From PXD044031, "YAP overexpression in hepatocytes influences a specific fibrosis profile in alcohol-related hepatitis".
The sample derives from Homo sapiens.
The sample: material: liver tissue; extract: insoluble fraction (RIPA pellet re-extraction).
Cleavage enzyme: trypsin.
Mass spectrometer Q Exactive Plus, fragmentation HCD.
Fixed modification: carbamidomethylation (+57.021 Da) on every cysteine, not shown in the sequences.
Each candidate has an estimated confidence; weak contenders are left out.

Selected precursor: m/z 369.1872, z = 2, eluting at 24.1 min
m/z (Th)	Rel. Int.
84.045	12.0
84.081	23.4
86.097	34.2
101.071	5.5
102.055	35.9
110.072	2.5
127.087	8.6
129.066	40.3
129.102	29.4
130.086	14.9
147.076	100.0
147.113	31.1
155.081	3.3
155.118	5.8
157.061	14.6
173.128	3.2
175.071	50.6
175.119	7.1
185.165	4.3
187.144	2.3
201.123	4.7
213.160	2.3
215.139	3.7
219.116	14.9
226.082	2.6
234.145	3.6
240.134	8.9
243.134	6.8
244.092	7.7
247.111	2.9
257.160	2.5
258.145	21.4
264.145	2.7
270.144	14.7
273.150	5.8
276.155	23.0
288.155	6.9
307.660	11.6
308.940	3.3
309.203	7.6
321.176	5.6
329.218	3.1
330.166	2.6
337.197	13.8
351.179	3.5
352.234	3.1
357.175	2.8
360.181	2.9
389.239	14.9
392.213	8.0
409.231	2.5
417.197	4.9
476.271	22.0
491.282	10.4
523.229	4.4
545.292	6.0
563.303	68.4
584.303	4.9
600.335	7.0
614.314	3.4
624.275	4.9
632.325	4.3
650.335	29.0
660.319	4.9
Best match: SSSEISK 95%
Modified residues: none; Formula: C29H52N8O14; Precursor error: -0.6 ppm; Backbone bonds with an ion: 5 of 6; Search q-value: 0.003; Taxon: Homo sapiens
Identified fragments:
84.045,immonium E-18
84.081,immonium K-17
86.097,immonium L/I
102.055,immonium E
129.102,y1-18
130.086,y1-17
147.076,a2
147.113,y1
157.061,b2-18
173.128,int(IS-28)
175.071,b2
201.123,int(IS)
215.139,int(EI-28)
234.145,y2
243.134,int(EI)
244.092,b3-18
273.150,y5-18^2
329.218,y3-18
330.166,int(SEI)
360.181,precursor-18^2
417.197,int(SSEI)
476.271,y4
545.292,y5-18
563.303,y5
632.325,y6-18
650.335,y6